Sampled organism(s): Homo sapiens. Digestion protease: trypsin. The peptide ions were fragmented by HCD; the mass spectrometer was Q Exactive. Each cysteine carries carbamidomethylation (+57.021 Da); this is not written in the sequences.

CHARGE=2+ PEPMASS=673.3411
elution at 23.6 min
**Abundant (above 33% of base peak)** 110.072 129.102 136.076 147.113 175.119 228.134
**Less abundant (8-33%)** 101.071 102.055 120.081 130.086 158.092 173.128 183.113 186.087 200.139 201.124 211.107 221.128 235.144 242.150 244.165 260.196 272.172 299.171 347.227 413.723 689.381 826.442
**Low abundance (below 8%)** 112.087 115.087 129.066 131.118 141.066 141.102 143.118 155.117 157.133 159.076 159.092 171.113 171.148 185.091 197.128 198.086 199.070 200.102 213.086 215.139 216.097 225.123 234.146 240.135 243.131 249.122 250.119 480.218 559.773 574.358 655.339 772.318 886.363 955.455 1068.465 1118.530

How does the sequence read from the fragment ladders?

The precursor at m/z 673.3411, charge 2+, has a neutral mass of 1344.668 Da.

Beginning at water plus a proton (19.018), read the y ions from the C-terminus:
y1 147.113: +128.095 = K
y2 260.196: +113.083 = L/I
y3 347.227: +87.031 = S
y5 574.358: +227.131 = a gap that may be A + R, or L/I + N, or Q + V (this step gives no order)
y6 689.381: +115.023 = D
y7 826.442: +137.061 = H
y9 1118.530: +292.088 = a gap that may be E + Y (this step gives no order)
From the last y ion to the whole peptide (MH+): 227.14 = a gap that may be A + R, or K + V, or L/I + N, or Q + V (this step gives no order)

b ions read from the N-terminal end; the starting point is a proton (1.007):
b2 228.134: +227.127 = a gap that may be A + R, or L/I + N, or Q + V (this step gives no order)
b 772.318: +544.184 = a gap that this step does not resolve
b 886.363: +114.045 = N

b 886.363 plus y 347.227 differs from the neutral mass plus two protons by 113.09 = L/I

Sequence with mass gaps: [227.127][292.088]HDNLSLK. Any L could be I.

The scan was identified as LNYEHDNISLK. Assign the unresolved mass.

Gap 227.127 -> LN (227.127)
Gap 292.088 -> YE (292.106)
The peptide's calculated mass is 1344.667 Da.

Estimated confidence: 99%
Annotation: imm. E (102.06), imm. H (110.07), y1-H2O (129.10), y1-NH3 (130.09), imm. Y (136.08), y1 (147.11), a2 (200.14), b2-NH3 (211.11), b2 (228.13), y2 (260.20), y3 (347.23), y7++ (413.72), int HDNI (480.22), y9++ (559.77), y5 (574.36), y6 (689.38), b6 (772.32), y7 (826.44), b7 (886.36), b9-H2O (1068.47), y9 (1118.53)